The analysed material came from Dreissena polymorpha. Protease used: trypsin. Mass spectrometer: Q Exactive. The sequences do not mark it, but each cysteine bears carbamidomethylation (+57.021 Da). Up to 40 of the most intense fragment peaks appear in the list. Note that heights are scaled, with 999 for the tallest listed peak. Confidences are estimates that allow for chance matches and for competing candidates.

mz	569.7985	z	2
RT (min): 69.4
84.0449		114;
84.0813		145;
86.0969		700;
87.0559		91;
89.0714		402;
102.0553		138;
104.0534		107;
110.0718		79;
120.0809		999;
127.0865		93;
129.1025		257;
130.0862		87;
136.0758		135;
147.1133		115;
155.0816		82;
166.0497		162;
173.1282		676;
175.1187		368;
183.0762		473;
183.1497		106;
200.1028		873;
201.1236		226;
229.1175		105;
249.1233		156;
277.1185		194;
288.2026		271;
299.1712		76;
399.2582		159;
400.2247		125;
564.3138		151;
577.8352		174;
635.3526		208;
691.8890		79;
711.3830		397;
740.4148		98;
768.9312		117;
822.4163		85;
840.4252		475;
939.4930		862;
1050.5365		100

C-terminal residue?
R (arginine).

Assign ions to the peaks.
84.04 is E-H2O immonium; 86.10 is L/I immonium; 102.06 is E immonium; 120.08 is F immonium; 175.12 is y1+; 183.08 is b2-NH3+; 200.10 is b2+; 201.12 is int VE-CO; 229.12 is int VE; 249.12 is int EF-CO; 277.12 is int EF; 288.20 is y2+; 299.17 is b3+; 564.31 is y4+; 711.38 is y5+; 822.42 is y6-H2O+; 840.43 is y6+; 939.49 is y7+

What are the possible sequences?
AQVEFFELR (confidence 0.99)